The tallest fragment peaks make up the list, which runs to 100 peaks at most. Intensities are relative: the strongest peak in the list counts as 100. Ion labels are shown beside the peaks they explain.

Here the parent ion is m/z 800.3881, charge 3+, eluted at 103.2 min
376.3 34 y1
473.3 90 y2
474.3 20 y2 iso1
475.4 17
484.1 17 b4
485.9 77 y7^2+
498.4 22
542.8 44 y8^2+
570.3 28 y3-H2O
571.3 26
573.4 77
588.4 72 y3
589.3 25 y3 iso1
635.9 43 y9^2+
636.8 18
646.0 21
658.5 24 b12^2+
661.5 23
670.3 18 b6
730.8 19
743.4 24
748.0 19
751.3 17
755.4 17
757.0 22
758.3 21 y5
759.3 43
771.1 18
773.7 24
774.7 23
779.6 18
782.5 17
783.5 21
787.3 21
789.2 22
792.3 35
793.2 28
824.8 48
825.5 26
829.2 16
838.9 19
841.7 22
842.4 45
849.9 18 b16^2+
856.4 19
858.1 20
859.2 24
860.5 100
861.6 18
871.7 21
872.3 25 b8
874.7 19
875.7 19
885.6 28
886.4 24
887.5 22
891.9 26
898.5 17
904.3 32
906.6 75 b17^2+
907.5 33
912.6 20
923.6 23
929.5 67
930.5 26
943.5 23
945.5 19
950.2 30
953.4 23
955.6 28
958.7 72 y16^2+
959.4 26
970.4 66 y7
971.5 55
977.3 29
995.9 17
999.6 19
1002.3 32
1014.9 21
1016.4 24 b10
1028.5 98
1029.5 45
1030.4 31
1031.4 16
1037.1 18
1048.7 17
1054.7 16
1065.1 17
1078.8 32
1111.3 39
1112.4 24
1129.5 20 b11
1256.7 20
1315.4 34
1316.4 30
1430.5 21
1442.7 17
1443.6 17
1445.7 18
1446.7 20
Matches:
1) C(+125.05)VGVGESDGSIWNPDGIDPK(+229.16), 99%
Molecular formula: C101[13C]4H160N25[15N]O36S; Precursor mass error: +4.6 ppm; Matched intensity: 27%; Cleavages seen: 12 of 19; Protein match: Glutamate dehydrogenase 1, mitochondrial (Glud1, P26443); Organism: Mus musculus; Precursor neutral mass: 2398.142 Da; Residues whose order the peaks leave open: C1-V4, G5-E6, S7-D8, G9-S10, P14-D15

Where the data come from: Sample species: Mus musculus. The proteins were cleaved with trypsin. Mass spectrometer: LTQ Orbitrap Velos. Fragmentation method: CID. Expect fragment mass errors of up to 0.5 m/z.